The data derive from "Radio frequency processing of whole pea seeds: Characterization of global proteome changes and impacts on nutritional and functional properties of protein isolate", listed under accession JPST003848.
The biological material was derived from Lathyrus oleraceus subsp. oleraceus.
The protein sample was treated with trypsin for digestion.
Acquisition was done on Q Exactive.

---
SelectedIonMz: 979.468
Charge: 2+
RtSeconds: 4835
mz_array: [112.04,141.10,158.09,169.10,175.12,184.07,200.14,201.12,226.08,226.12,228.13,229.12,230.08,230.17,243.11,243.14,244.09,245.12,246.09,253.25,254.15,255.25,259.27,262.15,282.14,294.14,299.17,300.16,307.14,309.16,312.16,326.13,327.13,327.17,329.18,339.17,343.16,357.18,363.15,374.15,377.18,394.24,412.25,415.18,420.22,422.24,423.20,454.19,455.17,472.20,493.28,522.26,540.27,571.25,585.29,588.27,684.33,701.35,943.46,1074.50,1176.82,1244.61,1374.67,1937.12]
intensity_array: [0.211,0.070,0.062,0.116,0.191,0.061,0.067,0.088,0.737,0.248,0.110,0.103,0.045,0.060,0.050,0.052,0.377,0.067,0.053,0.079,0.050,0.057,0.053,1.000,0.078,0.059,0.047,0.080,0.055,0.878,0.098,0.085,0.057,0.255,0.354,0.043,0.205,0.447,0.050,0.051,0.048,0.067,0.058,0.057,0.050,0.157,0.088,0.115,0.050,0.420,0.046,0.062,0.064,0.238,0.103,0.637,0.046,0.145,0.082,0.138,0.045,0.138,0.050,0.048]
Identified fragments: [(175.12, "y1"), (262.15, "y2"), (377.18, "y3"), (588.27, "y5"), (701.35, "y6"), (943.46, "y8"), (1074.50, "y9"), (1244.61, "y11"), (244.09, "b2"), (357.18, "b3"), (472.20, "b4"), (585.29, "b5"), (158.09, "y1-NH3"), (245.12, "y2-NH3"), (571.25, "y5-NH3"), (684.33, "y6-NH3"), (226.08, "b2-H2O"), (339.17, "b3-H2O"), (454.19, "b4-H2O"), (455.17, "b4-NH3"), (329.18, "a3"), (200.14, "int(NI-CO)"), (201.12, "int(ID-CO)"), (228.13, "int(NI)"), (229.12, "int(ID)"), (230.08, "int(ND)"), (243.11, "int(NQ)"), (243.14, "int(IE)"), (246.09, "int(MN)"), (282.14, "int(IEG-H2O)"), (300.16, "int(IEG)"), (327.13, "int(PND)"), (343.16, "int(NID)"), (374.15, "int(MNQ)"), (415.18, "int(DIEG)")]
Putative IDs:
#1 (+42.01)-SNIDIEGIMNQLPNDSR	99%
PTMs: acetylation on the N-terminus
Formula: C80H132N24O31S
Matched intensity: 67%
Bonds covered: 12 of 16
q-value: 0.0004